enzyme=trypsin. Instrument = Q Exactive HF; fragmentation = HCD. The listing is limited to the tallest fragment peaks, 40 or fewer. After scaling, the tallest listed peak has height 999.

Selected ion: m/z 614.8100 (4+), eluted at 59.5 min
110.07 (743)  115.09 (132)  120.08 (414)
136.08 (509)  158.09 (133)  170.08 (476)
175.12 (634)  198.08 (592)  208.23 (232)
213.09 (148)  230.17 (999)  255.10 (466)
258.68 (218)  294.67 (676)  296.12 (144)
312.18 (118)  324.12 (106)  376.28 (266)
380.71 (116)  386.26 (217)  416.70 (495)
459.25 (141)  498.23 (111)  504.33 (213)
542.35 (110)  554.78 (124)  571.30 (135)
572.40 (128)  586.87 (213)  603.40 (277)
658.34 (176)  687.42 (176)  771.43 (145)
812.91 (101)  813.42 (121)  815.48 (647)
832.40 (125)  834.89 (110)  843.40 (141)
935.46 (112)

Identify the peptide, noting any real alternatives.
{"(tmt)-RSDEDYLYREELAQFHR": 0.99}

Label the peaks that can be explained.
H immonium = 110.07, F immonium = 120.08, Y immonium = 136.08, y1-NH3 = 158.09, y1 = 175.12, tag ion = 230.17, b3++ = 294.67, y2 = 312.18, b5++ = 416.70, y3 = 459.25, b6++ = 498.23, b7++ = 554.78, b3-NH3 = 571.30, y5 = 658.34, y6 = 771.43, y12++ = 812.91, y12++ isotope = 813.42, b5 = 832.40, b11-NH3++ = 834.89, b11++ = 843.40, b13++ = 935.46

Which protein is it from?
NADPH--cytochrome P450 reductase (POR, P16435), residues 568 to 584.

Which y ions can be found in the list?
y1, y2, y3, y5, y6 and y12.

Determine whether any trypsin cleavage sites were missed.
2 altogether: after R1 and R9.